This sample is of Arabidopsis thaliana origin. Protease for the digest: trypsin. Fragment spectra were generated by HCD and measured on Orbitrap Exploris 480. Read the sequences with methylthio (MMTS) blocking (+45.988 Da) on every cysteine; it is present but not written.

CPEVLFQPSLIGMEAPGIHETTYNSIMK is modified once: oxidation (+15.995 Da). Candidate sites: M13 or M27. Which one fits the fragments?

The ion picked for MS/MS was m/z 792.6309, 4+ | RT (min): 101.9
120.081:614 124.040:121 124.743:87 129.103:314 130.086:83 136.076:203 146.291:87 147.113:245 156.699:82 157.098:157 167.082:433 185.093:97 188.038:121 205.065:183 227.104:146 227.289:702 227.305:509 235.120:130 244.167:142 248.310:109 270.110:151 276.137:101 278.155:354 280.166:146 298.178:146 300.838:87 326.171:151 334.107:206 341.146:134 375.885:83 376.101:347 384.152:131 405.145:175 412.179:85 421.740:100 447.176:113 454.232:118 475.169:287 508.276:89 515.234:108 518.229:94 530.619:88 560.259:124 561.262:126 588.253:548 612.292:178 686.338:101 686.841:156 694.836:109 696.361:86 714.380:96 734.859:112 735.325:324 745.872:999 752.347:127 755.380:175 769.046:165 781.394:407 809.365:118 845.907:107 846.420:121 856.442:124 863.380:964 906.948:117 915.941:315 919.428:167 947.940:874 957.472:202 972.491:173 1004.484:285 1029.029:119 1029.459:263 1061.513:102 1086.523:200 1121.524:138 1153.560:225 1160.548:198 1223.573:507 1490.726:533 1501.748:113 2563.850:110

Putting the modification on M13 matches y13^2 at 745.872, y10 at 1223.573 and y13 at 1490.726; putting it on M27 does not. M13 is the modified position, so the peptide reads CPEVLFQPSLIGM(+15.99)EAPGIHETTYNSIMK.

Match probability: 99%
Identified fragments:
y1 147.113
y2 278.155
y6 755.380
y8 957.472
y9 1086.523
y10 1223.573
y10^2 612.292
y13 1490.726
y13^2 745.872
y14^2 781.394
y15^2 845.907
y16^2 919.428
y17^2 947.940
y18^2 1004.484
y21^3 769.046
b3 376.101
b4 475.169
b5 588.253
b6 735.325
b7 863.380
b10 1160.548
y1-H2O 129.103
y1-NH3 130.086
y17-CH4SO^2 915.941
b9-H2O 1029.459
a4 447.176
a5 560.259
PS-CO internal 157.098
PS-H2O internal 167.082
PS internal 185.093
GM(+15.99) internal 205.065
PE internal 227.104
FQ internal 276.137
PSL-H2O internal 280.166
PSL internal 298.178
PEV internal 326.171
GM(+15.99)E internal 334.107
GM(+15.99)EA internal 405.145
PEVLFQ internal 714.380
Imm-F 120.081
Imm-Y 136.076